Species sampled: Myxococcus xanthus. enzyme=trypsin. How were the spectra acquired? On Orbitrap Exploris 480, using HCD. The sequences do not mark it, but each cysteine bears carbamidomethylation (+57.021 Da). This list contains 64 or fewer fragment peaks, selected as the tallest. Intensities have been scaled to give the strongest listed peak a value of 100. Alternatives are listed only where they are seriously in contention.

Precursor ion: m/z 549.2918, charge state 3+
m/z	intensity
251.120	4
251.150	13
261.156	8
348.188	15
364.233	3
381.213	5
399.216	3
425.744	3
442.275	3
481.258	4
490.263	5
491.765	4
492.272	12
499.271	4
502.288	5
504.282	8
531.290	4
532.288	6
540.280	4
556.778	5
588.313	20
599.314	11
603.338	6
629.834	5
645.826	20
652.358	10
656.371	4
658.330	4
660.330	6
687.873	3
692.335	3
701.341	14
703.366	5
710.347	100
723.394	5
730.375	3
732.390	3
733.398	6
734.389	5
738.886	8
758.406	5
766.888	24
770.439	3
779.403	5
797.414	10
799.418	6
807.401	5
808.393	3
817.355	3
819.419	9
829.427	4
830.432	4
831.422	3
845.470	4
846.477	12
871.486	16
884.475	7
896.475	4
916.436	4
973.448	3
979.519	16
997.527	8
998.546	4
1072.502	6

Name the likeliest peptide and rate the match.
LIEDGDRIMVGVSGGK 99%

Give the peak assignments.
710.347 -> y14^2+ | 766.888 -> y15^2+ | 588.313 -> y12^2+ | 645.826 -> y13^2+ | 348.188 -> y4 | 701.341 -> y14-H2O^2+ | 504.282 -> y6 | 261.156 -> y3 | 603.338 -> y7 | 734.389 -> y8 | 502.288 -> y10^2+ | 830.432 -> y9-NH3

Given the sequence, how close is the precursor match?
Computed m/z 549.2908, giving +1.9 ppm error.

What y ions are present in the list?
y3, y4, y6, y7, y8, y10, y12, y13, y14 and y15.